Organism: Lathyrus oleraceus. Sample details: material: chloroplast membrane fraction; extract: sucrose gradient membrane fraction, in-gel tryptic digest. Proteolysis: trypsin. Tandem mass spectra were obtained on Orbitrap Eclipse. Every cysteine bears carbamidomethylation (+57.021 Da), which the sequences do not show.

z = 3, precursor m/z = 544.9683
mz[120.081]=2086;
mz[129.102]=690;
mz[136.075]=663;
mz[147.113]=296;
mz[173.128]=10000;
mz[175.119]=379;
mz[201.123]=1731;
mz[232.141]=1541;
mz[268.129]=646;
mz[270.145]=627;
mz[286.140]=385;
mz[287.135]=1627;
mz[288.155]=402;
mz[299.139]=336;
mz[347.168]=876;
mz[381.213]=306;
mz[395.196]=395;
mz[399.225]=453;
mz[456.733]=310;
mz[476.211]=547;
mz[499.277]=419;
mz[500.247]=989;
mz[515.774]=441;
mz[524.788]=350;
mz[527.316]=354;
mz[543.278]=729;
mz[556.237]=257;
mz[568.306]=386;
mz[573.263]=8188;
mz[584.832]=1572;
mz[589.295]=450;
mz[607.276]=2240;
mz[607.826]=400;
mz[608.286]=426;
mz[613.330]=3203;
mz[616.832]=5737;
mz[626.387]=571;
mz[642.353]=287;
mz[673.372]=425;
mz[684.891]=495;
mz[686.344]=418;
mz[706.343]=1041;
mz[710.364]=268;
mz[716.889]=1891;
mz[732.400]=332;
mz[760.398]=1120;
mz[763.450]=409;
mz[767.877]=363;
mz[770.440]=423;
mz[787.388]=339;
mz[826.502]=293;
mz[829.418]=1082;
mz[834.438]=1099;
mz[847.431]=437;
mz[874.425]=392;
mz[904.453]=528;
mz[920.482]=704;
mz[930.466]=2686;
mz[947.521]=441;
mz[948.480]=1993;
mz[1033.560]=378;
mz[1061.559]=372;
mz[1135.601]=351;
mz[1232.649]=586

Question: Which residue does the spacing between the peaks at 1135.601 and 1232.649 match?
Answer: Delta = 97.048; match: proline (P) (residue mass 97.053).

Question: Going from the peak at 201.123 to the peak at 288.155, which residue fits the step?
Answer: Observed 87.032, residue mass 87.032, matched to serine (S).

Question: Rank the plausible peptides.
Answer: SLSLPSTIKVPDM[Oxidation]TK
Est. probability: 99%
Other candidates: none

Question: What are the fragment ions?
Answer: a2 (173.128), y11 2+ (616.832), y5 (607.276), y13 2+ (716.889), b2 (201.123), y11-CH4SO 2+ (584.832), y7 (834.438), y6 (706.343), y5-CH4SO (543.278), y1-H2O (129.102), PST-H2O internal (268.129), b3-H2O (270.145), y11 (1232.649), PSTIKV internal (626.387), y13-CH4SO 2+ (684.891), LPST internal (399.225), y8 (947.521), y12 2+ (673.372), y7-CH4SO (770.440), b3 (288.155), y11-H2O 2+ (607.826), y3 (395.196), y10 2+ (568.306), PST internal (286.140), PSTIK internal (527.316), y10 (1135.601), y9 2+ (524.788), y1 (147.113)
Another precursor seems to contribute: RVDELFSTIPEDGR (3+), giving y1 (175.119), y2 (232.141), y3 (347.168), y4 (476.211), b4 (500.247), y5 (573.263), b5 (613.330), y6 (686.344), b6 (760.398), y7 (787.388), b7 (847.431), y8 (874.425), b8 (948.480), b9 (1061.559)